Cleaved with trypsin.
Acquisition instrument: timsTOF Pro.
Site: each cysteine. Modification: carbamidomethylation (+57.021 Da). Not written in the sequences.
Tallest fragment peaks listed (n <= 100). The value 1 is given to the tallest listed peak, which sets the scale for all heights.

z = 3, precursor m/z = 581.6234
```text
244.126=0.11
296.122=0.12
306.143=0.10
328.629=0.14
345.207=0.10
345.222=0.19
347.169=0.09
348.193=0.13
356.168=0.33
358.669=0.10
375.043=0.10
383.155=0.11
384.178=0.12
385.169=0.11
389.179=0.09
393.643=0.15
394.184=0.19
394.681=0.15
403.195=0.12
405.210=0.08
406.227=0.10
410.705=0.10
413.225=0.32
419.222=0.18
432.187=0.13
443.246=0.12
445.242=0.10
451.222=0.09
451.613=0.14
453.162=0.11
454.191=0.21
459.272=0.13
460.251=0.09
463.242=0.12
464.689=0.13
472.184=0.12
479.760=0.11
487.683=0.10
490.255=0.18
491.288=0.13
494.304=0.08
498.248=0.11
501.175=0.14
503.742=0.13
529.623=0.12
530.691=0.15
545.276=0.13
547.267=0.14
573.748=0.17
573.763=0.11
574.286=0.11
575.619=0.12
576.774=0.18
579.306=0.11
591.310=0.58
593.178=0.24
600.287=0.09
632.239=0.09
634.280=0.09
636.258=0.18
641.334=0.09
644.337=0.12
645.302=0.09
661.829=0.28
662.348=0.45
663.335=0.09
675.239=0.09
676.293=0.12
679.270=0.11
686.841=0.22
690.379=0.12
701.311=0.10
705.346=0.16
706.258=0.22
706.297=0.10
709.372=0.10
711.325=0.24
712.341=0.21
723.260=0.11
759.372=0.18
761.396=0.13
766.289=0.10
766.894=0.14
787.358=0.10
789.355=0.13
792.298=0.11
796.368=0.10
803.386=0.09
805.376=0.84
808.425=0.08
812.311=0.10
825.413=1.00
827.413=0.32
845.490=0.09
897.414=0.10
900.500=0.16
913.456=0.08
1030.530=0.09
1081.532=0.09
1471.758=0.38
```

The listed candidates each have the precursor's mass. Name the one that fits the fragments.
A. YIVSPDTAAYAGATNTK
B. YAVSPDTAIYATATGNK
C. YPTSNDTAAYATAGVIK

The peptide is YAVSPDTAIYATATGNK (B). For the b and y ions, the match counts are 5 for A, 9 for B and 0 for C.

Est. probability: 0.99
Labelled peaks: 825.41 y_8+; 805.38 b_8+; 591.31 y_6+; 662.35 y_7+; 661.83 y_13++; 419.22 y_4+; 490.26 y_5+; 705.35 y_14++; 348.19 internal-AIY; 403.20 b_4-H2O+; 644.34 y_7-H2O+; 575.62 precursor-H2O+++; 385.17 internal-PDTA; 574.29 y_6-NH3+; 244.13 y_2-NH3+; 787.36 b_8-H2O+; 1081.53 b_10+